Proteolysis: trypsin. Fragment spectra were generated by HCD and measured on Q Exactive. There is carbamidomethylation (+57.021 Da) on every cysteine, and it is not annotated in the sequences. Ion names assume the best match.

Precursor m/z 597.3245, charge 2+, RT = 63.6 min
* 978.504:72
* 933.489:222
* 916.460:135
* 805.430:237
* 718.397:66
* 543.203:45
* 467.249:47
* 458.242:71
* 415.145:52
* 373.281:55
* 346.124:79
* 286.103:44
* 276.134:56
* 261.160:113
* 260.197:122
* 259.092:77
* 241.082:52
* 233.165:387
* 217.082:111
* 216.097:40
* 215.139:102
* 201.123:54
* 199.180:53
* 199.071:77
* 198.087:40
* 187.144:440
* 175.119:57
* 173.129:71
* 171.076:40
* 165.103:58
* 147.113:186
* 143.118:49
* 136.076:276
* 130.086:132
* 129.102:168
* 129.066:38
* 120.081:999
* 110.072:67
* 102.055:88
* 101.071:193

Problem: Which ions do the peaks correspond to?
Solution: 147.113 = y1, 260.197 = y2, 373.281 = y3, 718.397 = y6, 805.430 = y7, 933.489 = y8, 467.249 = y8 2+, 261.160 = b2, 129.102 = y1-H2O, 130.086 = y1-NH3, 916.460 = y8-NH3, 458.242 = b4-H2O, 233.165 = a2, 198.087 = internal QS-H2O, 199.071 = internal SE-H2O, 216.097 = internal QS, 217.082 = internal SE, 241.082 = internal EE-H2O, 259.092 = internal EE, 276.134 = internal FQ, 346.124 = internal SEE, 101.071 = Imm-Q, 102.055 = Imm-E, 120.081 = Imm-F

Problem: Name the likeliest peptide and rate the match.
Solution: LFQSSEELLK
Probability: 0.99